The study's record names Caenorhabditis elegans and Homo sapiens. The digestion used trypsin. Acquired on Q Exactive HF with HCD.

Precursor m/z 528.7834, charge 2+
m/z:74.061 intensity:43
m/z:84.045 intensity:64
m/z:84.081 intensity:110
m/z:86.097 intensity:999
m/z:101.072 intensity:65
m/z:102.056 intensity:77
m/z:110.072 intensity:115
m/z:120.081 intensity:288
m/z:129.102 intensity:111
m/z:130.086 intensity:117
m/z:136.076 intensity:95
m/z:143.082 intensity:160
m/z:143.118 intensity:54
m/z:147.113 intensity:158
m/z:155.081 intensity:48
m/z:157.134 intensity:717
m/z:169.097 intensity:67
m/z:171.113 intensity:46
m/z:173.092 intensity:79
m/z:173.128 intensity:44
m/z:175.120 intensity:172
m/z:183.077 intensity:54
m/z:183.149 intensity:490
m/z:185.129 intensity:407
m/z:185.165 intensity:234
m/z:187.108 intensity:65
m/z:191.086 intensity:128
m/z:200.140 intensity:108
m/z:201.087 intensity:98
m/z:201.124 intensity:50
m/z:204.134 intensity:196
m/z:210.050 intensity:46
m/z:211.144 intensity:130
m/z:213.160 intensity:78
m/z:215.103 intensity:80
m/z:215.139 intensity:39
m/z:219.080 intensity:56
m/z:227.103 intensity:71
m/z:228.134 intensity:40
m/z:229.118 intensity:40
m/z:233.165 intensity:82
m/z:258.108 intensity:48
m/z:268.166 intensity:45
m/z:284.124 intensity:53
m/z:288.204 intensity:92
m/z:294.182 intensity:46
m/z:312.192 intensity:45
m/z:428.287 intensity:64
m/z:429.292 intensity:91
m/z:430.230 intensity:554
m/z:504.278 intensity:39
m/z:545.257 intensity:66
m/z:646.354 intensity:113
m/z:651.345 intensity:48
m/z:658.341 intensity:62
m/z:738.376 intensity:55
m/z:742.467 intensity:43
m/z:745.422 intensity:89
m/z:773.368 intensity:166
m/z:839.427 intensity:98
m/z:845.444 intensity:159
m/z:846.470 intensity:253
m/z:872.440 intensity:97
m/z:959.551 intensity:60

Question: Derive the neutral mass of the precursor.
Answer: 1055.552 Da [(m/z − 1.00728) × 2].

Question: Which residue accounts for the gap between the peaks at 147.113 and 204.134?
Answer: Taking the difference yields 57.021, in agreement with glycine (G), residue mass 57.021.

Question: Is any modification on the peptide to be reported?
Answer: No reportable modification.

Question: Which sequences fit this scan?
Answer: ALVDLDPEGK (99%)

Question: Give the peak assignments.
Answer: {"y1": 147.113, "y2": 204.134, "y4": 430.230, "y5": 545.257, "y6": 658.341, "y7": 773.368, "y8": 872.440, "b2": 185.129, "y1-H2O": 129.102, "y1-NH3": 130.086, "y2-NH3": 187.108, "a2": 157.134, "internal LV-CO": 185.165, "internal DL-CO": 201.124, "internal LV": 213.160, "internal VD": 215.103, "internal PE": 227.103, "internal DL": 229.118, "internal PEG": 284.124, "imm. E-H2O": 84.045, "imm. K-NH3": 84.081, "imm. L/I": 86.097, "imm. E": 102.056}